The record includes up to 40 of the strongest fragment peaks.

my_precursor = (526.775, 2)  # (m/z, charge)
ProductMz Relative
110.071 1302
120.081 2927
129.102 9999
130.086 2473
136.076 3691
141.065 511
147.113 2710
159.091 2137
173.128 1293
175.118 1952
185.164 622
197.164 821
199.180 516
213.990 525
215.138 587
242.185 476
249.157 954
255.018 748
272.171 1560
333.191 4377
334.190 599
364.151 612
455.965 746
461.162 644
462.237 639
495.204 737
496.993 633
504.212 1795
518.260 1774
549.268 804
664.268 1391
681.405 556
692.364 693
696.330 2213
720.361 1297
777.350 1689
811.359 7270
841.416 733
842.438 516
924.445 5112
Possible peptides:
#1 KIDFSEWK (very high, 99%)
Molecular formula: C50H73N11O14 | Monoisotopic mass: 1051.5338 Da | Backbone bonds with an ion: 7 of 7 | Protein match: E3 ubiquitin-protein ligase MGRN1 (MGRN1, O60291) | Location: 177-184 | Residues the ladder does not order: none
Peak identities:
y1: 147.113
y2: 333.191
y3: 462.237
y4: 549.268
y5: 696.330
y6: 811.359
y7: 924.445
b2: 242.185
b6: 720.361
y1-H2O: 129.102
y1-NH3: 130.086
a6: 692.364
parent-NH3++: 518.260
internal FSE: 364.151
imm(F): 120.081
imm(W): 159.091

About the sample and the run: This one is from Homo sapiens. The technique used to fragment the peptides was HCD.